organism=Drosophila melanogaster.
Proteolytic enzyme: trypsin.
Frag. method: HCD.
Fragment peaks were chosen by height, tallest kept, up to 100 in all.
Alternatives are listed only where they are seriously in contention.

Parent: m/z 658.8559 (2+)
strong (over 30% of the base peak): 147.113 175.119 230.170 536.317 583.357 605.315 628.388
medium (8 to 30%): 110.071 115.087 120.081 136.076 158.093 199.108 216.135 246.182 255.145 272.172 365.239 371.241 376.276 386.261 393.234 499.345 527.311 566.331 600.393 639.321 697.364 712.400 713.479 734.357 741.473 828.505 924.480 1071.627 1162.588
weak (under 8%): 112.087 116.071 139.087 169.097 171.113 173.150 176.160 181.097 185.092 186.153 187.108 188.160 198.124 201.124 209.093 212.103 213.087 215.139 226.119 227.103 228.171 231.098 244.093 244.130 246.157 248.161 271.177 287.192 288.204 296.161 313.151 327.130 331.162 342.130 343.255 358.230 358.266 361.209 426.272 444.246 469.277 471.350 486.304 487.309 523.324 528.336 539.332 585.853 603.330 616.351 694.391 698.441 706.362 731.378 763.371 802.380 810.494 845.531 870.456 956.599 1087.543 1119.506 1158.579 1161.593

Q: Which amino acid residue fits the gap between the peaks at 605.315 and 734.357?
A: Peak-to-peak difference 129.042; matches glutamate (E), residue mass 129.043.

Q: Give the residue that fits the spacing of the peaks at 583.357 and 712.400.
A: The spacing comes out at 129.043. That corresponds to glutamate (E), residue mass 129.043.

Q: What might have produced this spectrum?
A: [TMT6plex]-YPDEPPTLR
Estimated confidence: high

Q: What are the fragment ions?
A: 112.087 -> imm. R-17 | 136.076 -> imm. Y | 158.093 -> y1-17 | 175.119 -> y1 | 230.170 -> intact tag | 271.177 -> y2-17 | 288.204 -> y2 | 296.161 -> int PPT | 342.130 -> int PDE | 365.239 -> a1 | 371.241 -> y3-18 | 393.234 -> b1 | 469.277 -> y4-17 | 486.304 -> y4 | 566.331 -> y5-17 | 583.357 -> y5 | 605.315 -> b3 | 694.391 -> y6-18 | 706.362 -> a4 | 712.400 -> y6 | 734.357 -> b4 | 924.480 -> y8

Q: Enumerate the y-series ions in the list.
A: y1, y2, y4, y5, y6 and y8.

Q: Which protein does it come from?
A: GEO06356p1 (Uev1A, Q9VRL1), residues 75 to 83.